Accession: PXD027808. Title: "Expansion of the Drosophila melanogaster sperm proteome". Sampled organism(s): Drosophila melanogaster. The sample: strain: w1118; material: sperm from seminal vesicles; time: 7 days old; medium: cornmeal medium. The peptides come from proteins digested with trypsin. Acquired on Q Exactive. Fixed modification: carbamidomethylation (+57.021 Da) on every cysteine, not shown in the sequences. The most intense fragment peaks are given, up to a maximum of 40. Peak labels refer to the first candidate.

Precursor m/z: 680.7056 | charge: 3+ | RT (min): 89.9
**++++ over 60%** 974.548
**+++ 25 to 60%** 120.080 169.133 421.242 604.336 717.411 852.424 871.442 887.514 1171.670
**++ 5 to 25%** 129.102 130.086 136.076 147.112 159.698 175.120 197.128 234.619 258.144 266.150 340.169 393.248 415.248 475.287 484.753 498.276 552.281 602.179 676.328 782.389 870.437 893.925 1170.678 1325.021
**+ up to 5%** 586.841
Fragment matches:
| m/z | ion |
|---|---|
| 147.112 | y1 +K |
| 475.287 | y4 +SLQ |
| 717.411 | y6 +LE |
| 887.514 | y8 +GL |
| 974.548 | y9 +S |
| 1170.678 | y11 +PV |
| 870.437 | b8 |
| 129.102 | y1-H2O |
| 130.086 | y1-NH3 |
| 258.144 | y2-NH3 |
| 421.242 | b4-NH3 |
| 552.281 | b5-NH3 |
| 852.424 | b8-H2O |
| 169.133 | int. PV-CO |
| 197.128 | int. PV |
Best hit: QPLVMETAPVSGLLESLQK
Posterior probability: 90%
Next best: nothing close
Modifications: none | Chemical formula: C90H154N22O29S | Monoisotopic mass: 2039.0973 Da | Precursor mass error: -1.1 ppm | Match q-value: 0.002 | Protein: Dynein heavy chain at 62B (Dhc62B, Q7KVA7) | Species: Drosophila melanogaster | Neutral mass: 2039.095 Da